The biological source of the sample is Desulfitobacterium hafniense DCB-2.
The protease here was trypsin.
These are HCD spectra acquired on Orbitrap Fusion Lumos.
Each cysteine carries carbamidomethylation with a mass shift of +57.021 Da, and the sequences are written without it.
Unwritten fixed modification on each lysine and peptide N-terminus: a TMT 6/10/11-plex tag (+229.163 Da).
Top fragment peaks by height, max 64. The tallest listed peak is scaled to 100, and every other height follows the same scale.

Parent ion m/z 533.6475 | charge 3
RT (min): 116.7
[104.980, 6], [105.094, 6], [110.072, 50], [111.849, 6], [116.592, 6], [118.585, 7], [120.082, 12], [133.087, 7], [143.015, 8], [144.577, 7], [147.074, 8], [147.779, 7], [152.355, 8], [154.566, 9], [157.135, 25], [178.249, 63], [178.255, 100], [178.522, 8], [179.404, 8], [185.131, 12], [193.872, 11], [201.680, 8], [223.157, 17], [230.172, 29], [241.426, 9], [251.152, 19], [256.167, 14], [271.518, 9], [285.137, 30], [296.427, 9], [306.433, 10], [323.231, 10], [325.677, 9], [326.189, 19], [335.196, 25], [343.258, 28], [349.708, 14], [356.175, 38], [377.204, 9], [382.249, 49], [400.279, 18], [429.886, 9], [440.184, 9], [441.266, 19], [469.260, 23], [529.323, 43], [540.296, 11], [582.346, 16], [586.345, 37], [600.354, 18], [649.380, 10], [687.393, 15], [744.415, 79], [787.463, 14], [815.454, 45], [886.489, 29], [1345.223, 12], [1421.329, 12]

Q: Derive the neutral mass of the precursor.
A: That works out to 1597.921 Da: (m/z − 1.00728) × 3.

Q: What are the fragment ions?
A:
110.072 imm. H
120.082 imm. F
230.172 tag ion
256.167 int AAI
343.258 b1
356.175 int AFH
382.249 y3
400.279 b2
469.260 int IAFH
529.323 b3
586.345 b4
600.354 y5
687.393 b5
744.415 b6
787.463 a7
815.454 b7
886.489 b8

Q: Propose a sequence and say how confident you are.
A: LGEGTGAAIAFHLL [confident, 99%]

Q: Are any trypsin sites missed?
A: No missed sites.

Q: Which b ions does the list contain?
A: b1, b2, b3, b4, b5, b6, b7 and b8.